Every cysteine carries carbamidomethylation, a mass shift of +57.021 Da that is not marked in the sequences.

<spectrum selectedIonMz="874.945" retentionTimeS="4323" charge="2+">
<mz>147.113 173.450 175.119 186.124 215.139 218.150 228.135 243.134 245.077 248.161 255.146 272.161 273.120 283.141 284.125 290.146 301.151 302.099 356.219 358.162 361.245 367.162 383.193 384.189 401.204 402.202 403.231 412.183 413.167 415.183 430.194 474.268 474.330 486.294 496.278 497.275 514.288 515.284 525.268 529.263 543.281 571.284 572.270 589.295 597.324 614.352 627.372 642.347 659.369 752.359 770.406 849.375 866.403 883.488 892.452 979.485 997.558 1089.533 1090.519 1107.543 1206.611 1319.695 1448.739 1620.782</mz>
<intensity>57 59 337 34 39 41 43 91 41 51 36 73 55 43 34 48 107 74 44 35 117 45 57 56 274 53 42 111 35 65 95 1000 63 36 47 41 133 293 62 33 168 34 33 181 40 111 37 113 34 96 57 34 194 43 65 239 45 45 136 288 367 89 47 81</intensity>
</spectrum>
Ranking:
  KGDEIVQLNYN(+0.98)AIDR - 99%
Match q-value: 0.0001; Neutral mass: 1747.875 Da; Stretches of unproven order: none
Annotation: 474.268 (y(4)), 1206.611 (y(10)), 175.119 (y(1)), 515.284 (a(5)), 1107.543 (y(9)), 979.485 (y(8)), 866.403 (y(7)), 589.295 (y(5)), 543.281 (b(5)), 1090.519 (y(9)-NH3), 642.347 (b(6)), 614.352 (a(6)), 412.183 (b(4)-H2O), 301.151 (b(3)), 752.359 (y(6)), 430.194 (b(4)), 243.134 (internal EI), 1319.695 (y(11)), 1620.782 (y(14)), 302.099 (internal GDE), 415.183 (internal GDEI), 525.268 (b(5)-H2O), 770.406 (b(7)), 273.120 (y(2)-NH3), 402.202 (a(4)), 290.146 (y(2)), 1448.739 (y(12)), 1089.533 (y(9)-H2O), 228.135 (internal VQ), 283.141 (b(3)-H2O), 883.488 (b(8)), 403.231 (y(3)), 245.077 (internal DE), 215.139 (internal EI-CO), 413.167 (b(4)-NH3), 358.162 (internal DEI), 186.124 (b(2)), 284.125 (b(3)-NH3), 571.284 (y(5)-H2O), 849.375 (y(7)-NH3), 572.270 (y(5)-NH3)

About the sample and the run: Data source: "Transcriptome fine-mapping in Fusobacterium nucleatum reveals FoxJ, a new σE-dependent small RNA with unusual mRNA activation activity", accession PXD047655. The material is from Fusobacterium nucleatum subsp. nucleatum ATCC 23726. The sample: strain: ATCC 23726; material: cells; genome: NZ_CP028109.1. The digestion used trypsin. Instrument: Orbitrap Fusion, HCD.